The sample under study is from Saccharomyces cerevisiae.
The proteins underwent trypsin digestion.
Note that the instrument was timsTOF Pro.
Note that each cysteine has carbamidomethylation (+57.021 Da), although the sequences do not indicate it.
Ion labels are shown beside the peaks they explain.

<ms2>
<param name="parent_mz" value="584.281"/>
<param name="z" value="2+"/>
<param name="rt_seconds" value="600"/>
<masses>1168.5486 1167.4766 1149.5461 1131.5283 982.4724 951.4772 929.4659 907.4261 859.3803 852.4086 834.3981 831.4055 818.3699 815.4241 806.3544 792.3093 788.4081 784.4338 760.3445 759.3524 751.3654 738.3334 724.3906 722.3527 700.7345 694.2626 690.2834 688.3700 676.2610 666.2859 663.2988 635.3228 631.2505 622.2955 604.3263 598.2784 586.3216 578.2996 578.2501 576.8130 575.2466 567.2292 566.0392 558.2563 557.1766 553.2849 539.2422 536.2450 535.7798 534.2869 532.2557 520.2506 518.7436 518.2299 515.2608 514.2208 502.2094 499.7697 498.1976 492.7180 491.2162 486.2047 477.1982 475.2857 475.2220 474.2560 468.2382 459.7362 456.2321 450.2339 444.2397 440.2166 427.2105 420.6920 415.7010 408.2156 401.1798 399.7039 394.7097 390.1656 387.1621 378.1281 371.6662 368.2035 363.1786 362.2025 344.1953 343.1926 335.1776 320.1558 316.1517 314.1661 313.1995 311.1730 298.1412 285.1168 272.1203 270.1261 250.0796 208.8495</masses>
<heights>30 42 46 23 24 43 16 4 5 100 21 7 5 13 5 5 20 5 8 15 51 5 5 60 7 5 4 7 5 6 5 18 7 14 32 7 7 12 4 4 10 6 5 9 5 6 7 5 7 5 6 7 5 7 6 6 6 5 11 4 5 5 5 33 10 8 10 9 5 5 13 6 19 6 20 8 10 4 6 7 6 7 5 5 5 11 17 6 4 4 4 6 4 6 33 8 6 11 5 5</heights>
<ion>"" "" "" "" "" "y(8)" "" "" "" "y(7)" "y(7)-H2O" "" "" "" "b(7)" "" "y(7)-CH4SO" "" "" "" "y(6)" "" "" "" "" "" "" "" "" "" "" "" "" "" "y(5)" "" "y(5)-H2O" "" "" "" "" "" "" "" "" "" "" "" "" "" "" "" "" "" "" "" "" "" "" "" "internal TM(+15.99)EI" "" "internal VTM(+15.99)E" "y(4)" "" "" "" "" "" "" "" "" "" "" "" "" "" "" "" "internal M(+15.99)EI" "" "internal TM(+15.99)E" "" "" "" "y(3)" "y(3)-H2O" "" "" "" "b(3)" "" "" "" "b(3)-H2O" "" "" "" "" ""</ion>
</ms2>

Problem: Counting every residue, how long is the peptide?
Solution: Its length is 10 residues.

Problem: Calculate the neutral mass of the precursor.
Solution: The m/z less the proton mass (1.00728), all multiplied by 2, is 1166.547 Da.

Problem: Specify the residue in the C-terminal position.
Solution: K, lysine.

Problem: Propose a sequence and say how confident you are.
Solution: DTVTM(+15.99)EIQSK (confident)

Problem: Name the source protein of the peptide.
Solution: Fumarate reductase 2 (OSM1, P21375), residues 327 to 336.

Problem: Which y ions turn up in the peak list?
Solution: y3, y4, y5, y6, y7 and y8.

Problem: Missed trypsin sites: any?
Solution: Missed cleavages: none.

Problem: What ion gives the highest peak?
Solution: The m/z 852.4086 peak is y(7), meaning the last 7 residues (TMEIQSK), charge 1+.